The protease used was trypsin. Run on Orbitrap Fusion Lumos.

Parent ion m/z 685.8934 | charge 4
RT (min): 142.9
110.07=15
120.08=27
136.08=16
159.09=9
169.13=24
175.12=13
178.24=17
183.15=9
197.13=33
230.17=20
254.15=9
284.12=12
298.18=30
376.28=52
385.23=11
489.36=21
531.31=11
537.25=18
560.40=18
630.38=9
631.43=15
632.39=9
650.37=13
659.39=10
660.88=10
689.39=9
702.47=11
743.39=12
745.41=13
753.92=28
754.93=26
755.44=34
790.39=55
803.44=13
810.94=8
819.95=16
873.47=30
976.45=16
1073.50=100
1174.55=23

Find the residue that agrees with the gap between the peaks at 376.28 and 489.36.
The step is 113.08; leucine or isoleucine (L/I) has residue mass 113.08 and matches it.

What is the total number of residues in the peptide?
It contains 23 residues.

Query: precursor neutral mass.
The m/z less the proton mass (1.00728), all multiplied by 4, is 2739.544 Da.

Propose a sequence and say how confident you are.
[+229.1629]-VVGFHVLGPNAGEVTQGFAAALK[+229.1629] (99%)

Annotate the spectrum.
110.07 → imm. H
120.08 → imm. F
230.17 → whole tag
376.28 → y(1)
385.23 → b(5) 2+
489.36 → y(2)
560.40 → y(3)
631.43 → y(4)
632.39 → b(4)
660.88 → b(11) 2+
689.39 → b(12) 2+
702.47 → y(5)
745.41 → b(13)-NH3 2+
753.92 → b(13) 2+
803.44 → b(14) 2+

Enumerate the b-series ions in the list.
b4, b5, b11, b12, b13 and b14.

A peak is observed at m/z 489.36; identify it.
Identity of m/z 489.36: y(2) - the last 2 residues (LK), charge 1+.